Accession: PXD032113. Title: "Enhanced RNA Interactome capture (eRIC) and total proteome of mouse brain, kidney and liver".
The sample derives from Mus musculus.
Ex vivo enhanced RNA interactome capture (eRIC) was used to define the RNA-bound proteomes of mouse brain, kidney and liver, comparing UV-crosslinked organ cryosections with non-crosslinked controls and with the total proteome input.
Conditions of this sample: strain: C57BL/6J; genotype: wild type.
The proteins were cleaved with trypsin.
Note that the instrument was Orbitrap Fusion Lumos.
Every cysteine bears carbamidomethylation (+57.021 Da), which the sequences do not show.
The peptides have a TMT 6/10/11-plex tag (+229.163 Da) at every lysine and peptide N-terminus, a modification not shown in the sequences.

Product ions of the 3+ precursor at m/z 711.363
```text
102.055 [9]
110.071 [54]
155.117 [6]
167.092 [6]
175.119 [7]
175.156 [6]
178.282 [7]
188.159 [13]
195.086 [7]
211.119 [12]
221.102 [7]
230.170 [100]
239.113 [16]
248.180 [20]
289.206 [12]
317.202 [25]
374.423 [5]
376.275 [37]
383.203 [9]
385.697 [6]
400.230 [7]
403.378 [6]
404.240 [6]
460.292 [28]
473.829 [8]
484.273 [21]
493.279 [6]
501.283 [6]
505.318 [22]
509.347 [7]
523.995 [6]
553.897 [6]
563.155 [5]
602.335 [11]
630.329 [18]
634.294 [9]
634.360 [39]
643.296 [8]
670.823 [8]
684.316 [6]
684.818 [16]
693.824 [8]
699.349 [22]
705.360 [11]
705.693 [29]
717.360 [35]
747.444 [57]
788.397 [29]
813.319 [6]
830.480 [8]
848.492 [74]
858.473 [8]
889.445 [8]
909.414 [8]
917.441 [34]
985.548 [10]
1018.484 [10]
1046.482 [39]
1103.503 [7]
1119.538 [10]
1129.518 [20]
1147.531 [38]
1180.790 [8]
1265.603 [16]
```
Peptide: SPSESAEETHTLEEK
Match probability: 0.99
PTMs: only the fixed ones | Molecular formula: C84[13C]8H148N20[15N]2O35 | Theoretical neutral mass: 2131.0687 Da | Matched intensity: 75% | Bond coverage: 13 of 14 | From protein: Ran-binding protein 3 (Ranbp3, Q9CT10) | Position in protein: 146-160 | Protein's organism: Mus musculus | Residues the ladder does not order: P2-S3
What each peak is: 376.275 y1 | 505.318 y2 | 634.360 y3 | 747.444 y4 | 848.492 y5 | 985.548 y6 | 493.279 y6^2 | 317.202 b1 | 501.283 b3 | 630.329 b4 | 717.360 b5 | 788.397 b6 | 917.441 b7 | 1046.482 b8 | 1147.531 b9 | 830.480 y5-H2O | 484.273 y6-H2O^2 | 699.349 b5-H2O | 1129.518 b9-H2O | 684.316 b11-H2O^2 | 289.206 a1 | 602.335 a4 | 889.445 a7 | 1018.484 a8 | 1119.538 a9 | 705.360 p-H2O^3 | 705.693 p-NH3^3 | 211.119 int(TH-CO) | 221.102 int(TH-H2O) | 239.113 int(TH) | 102.055 immonium E | 110.071 immonium H | 230.170 intact tag